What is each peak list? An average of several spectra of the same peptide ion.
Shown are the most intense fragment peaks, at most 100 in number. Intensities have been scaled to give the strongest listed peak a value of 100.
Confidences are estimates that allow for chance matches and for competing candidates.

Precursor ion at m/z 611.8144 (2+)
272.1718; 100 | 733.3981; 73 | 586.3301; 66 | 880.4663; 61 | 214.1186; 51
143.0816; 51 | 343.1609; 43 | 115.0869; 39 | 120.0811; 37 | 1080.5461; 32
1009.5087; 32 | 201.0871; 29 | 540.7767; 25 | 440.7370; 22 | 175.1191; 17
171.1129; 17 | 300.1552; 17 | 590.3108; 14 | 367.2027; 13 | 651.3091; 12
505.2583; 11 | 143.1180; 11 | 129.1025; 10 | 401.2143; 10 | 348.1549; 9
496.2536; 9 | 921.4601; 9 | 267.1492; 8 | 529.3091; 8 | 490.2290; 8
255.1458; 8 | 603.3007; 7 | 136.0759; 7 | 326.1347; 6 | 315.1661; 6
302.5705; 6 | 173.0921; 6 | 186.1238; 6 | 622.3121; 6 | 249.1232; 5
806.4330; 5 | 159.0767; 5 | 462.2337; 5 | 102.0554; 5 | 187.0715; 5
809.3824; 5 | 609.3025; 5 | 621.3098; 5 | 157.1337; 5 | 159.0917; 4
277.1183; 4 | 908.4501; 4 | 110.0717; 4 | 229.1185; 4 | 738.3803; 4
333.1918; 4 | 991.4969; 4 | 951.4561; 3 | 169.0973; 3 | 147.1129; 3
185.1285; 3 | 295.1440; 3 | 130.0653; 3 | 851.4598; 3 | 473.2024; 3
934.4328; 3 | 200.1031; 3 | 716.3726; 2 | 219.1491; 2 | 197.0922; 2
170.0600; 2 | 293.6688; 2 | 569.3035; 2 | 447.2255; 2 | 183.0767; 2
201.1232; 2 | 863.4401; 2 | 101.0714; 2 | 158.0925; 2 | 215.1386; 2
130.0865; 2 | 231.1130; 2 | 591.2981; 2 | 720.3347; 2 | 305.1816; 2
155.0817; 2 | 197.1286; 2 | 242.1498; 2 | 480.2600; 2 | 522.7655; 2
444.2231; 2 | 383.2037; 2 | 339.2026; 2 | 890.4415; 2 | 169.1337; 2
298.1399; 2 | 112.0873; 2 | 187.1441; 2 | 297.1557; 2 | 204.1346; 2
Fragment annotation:
175.1191,y1
272.1718,y2
401.2143,y3
529.3091,y4
586.3301,y5
293.6688,y5^2
733.3981,y6
367.2027,y6^2
880.4663,y7
440.7370,y7^2
1009.5087,y8
505.2583,y8^2
1080.5461,y9
540.7767,y9^2
143.0816,b1
214.1186,b2
343.1609,b3
490.2290,b4
951.4561,b8
158.0925,y1-NH3
255.1458,y2-NH3
383.2037,y3-H2O
569.3035,y5-NH3
716.3726,y6-NH3
863.4401,y7-NH3
991.4969,y8-H2O
496.2536,y8-H2O^2
934.4328,b8-NH3
115.0869,a1
186.1238,a2
315.1661,a3
462.2337,a4
603.3007,precursor-NH3^2
173.0921,internal AE-CO
183.0767,internal AE-H2O
201.0871,internal AE
249.1232,internal EF-CO
267.1492,internal FF-CO
277.1183,internal EF
295.1440,internal FF
333.1918,internal FGK
348.1549,internal AEF
480.2600,internal FFGK
102.0554,imm. E
112.0873,imm. R-NH3
120.0811,imm. F
Sequence: [Carbamyl]-VAEFFGKEPR
How sure: 0.99
Calculated mass: 1221.6142 Da; Explained intensity: 78%; Protein: Chaperone protein DnaK (dnaK, P0A6Y8); Stretches of unproven order: none

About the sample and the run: Species sampled: Escherichia coli. Fragmentation technique: HCD.